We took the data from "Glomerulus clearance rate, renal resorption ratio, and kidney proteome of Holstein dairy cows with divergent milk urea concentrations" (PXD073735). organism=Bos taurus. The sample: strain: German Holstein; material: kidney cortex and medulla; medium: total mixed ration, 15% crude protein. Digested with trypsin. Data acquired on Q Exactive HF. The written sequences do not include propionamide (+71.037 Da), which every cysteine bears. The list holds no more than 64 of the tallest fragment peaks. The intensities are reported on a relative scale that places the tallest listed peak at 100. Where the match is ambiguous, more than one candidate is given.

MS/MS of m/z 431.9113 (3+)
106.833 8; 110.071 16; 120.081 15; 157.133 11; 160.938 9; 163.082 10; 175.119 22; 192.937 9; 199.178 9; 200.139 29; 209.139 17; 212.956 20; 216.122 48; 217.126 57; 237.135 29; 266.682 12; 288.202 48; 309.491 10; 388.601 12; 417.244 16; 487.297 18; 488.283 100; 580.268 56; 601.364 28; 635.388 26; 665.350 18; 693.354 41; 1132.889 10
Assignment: HVVEDLIAQ[Deamidated]IR [secure]
PTMs: deamidation on Q9 | Elemental formula: C57H96N16O18 | Calculated mass: 1292.7089 Da | Error: +2.5 ppm | Matched intensity: 53% | Bond coverage: 7 of 10 | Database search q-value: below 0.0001 | Stretches of unproven order: H1-V2, V3-D5
Peak assignments:
106.833 8 <?>; 110.071 16 <imm(H)>; 120.081 15 <?>; 157.133 11 <?>; 160.938 9 <?>; 163.082 10 <?>; 175.119 22 <y1+>; 192.937 9 <?>; 199.178 9 <?>; 200.139 29 <?>; 209.139 17 <a2+>; 212.956 20 <?>; 216.122 48 <?>; 217.126 57 <?>; 237.135 29 <b2+>; 266.682 12 <?>; 288.202 48 <y2+>; 309.491 10 <?>; 388.601 12 <?>; 417.244 16 <y3+>; 487.297 18 <?>; 488.283 100 <y4+>; 580.268 56 <b5+>; 601.364 28 <y5+>; 635.388 26 <?>; 665.350 18 <?>; 693.354 41 <b6+>; 1132.889 10 <?>